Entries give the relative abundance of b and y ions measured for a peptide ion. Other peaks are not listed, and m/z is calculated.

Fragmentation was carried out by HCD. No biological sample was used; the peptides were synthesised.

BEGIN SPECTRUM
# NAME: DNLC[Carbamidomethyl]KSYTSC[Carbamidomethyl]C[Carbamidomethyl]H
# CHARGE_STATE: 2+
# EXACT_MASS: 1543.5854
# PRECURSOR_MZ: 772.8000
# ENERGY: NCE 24
m/z	INTENSITY	label
156.077	74	y1
230.077	49	b2
316.107	28	y2
343.161	44	b3
476.138	19	y3
503.192	31	b4
521.708	6	y8++
563.170	41	y4
601.723	47	y9++
631.287	12	b5
658.265	57	y10++
664.218	48	y5
715.286	84	y11++
718.319	26	b6
827.281	40	y6
881.382	18	b7
914.313	100	y7
982.430	16	b8
1042.408	56	y8
1069.462	10	b9
1202.439	30	y9
1389.523	13	b11
END SPECTRUM

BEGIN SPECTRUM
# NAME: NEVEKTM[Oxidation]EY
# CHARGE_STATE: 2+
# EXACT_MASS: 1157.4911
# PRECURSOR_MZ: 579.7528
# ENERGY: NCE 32
m/z	INTENSITY	label
182.081	30	y1
244.093	100	b2
311.124	4	y2
343.161	31	b3
458.159	10	y3
472.204	5	b4
489.216	2	b8++
559.207	18	y4
600.299	1	b5
687.302	32	y5
701.346	3	b6
816.344	61	y6
848.382	4	b7
915.413	67	y7
977.424	4	b8
1044.455	2	y8
END SPECTRUM

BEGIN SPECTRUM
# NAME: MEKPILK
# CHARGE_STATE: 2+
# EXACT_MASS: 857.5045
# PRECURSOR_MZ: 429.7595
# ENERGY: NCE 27
m/z	INTENSITY	label
147.113	49	y1
260.197	22	y2
261.090	38	b2
299.718	7	y5++
300.165	1	b5++
356.707	1	b6++
364.239	9	y6++
373.281	3	y3
389.185	5	b3
470.334	82	y4
486.238	2	b4
598.429	100	y5
599.322	14	b5
712.406	24	b6
727.471	90	y6
END SPECTRUM

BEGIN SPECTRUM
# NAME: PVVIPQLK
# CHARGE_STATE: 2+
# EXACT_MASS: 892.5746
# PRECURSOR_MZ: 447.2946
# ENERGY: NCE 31
m/z	INTENSITY	label
147.113	4	y1
197.128	35	b2
260.197	9	y2
296.197	19	b3
388.255	3	y3
409.281	5	b4
485.308	100	y4
506.334	1	b5
598.392	19	y5
634.392	2	b6
697.461	34	y6
796.529	15	y7
END SPECTRUM

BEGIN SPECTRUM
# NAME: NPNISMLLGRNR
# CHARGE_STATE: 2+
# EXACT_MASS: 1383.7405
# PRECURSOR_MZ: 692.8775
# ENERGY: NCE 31
m/z	INTENSITY	label
175.119	63	y1
212.103	75	b2
289.162	15	y2
326.146	29	b3
439.230	30	b4
502.284	13	y4
530.308	19	y9++
587.330	58	y10++
615.369	9	y5
635.856	100	y11++
657.302	20	b6
728.453	21	y6
859.493	16	y7
946.525	43	y8
1059.609	9	y9
1096.593	16	b10
1173.652	13	y10
1210.636	25	b11
END SPECTRUM

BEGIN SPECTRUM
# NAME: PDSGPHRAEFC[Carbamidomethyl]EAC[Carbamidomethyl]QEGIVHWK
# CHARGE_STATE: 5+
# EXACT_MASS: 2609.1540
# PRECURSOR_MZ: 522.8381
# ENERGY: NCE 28
m/z	INTENSITY	label
147.113	17	y1
213.087	9	b2
235.629	5	y3++
285.163	12	y4++
316.483	12	b9+++
333.192	43	y2
365.505	5	b10+++
370.216	14	y6++
374.180	3	b7++
386.190	7	y9+++
418.849	25	b11+++
434.737	7	y7++
461.863	65	b12+++
470.251	39	y3
474.220	31	b9++
485.542	59	b13+++
498.767	11	y8++
538.886	18	b14+++
547.754	39	b10++
569.319	58	y4
578.782	60	y9++
581.572	7	b15+++
614.301	43	y10++
627.770	42	b11++
678.822	24	y11++
682.404	13	y5
692.291	100	b12++
727.810	76	b13++
739.425	77	y6
807.825	15	b14++
868.468	25	y7
871.854	6	b15++
996.526	7	y8
END SPECTRUM

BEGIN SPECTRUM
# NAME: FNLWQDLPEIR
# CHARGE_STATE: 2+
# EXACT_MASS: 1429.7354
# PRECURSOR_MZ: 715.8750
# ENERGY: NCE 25
m/z	INTENSITY	label
175.119	10	y1
262.119	100	b2
288.203	11	y2
375.203	61	b3
417.246	3	y3
435.738	2	y7++
514.298	90	y4
528.777	12	y8++
561.282	20	b4
585.319	12	y9++
627.382	28	y5
642.341	3	y10++
689.341	9	b5
742.409	54	y6
804.367	6	b6
870.468	91	y7
917.452	9	b7
1014.504	1	b8
1056.547	67	y8
1143.547	1	b9
1169.631	20	y9
1256.631	1	b10
1283.674	1	y10
END SPECTRUM

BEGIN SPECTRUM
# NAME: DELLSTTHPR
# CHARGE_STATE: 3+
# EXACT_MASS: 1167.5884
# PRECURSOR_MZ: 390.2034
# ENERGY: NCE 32
m/z	INTENSITY	label
175.119	79	y1
245.077	55	b2
255.643	9	y4++
272.172	69	y2
306.167	9	y5++
349.683	26	y6++
406.225	7	y7++
409.231	27	y3
510.278	26	y4
611.326	36	y5
698.358	100	y6
811.442	11	y7
END SPECTRUM

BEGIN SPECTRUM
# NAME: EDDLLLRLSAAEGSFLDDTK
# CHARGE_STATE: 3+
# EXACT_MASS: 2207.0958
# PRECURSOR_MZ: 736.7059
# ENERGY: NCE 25
m/z	INTENSITY	label
147.113	10	y1
248.160	26	y2
363.187	11	y3
369.687	3	y6++
413.203	3	y7++
428.232	14	b7++
473.188	16	b4
478.214	26	y4
484.774	12	b8++
506.235	7	y9++
528.290	18	b9++
541.754	14	y10++
563.809	18	b10++
577.272	18	y11++
586.272	9	b5
591.298	30	y5
599.327	15	b11++
663.849	28	b12++
692.359	18	b13++
699.356	16	b6
735.875	5	b14++
738.367	35	y6
755.381	24	y14++
811.923	32	y15++
825.399	32	y7
855.457	15	b7
868.465	21	y16++
882.420	100	y8
968.541	10	b8
1011.463	39	y9
1055.573	15	b9
1082.500	29	y10
1126.610	16	b10
1153.537	17	y11
1197.647	12	b11
END SPECTRUM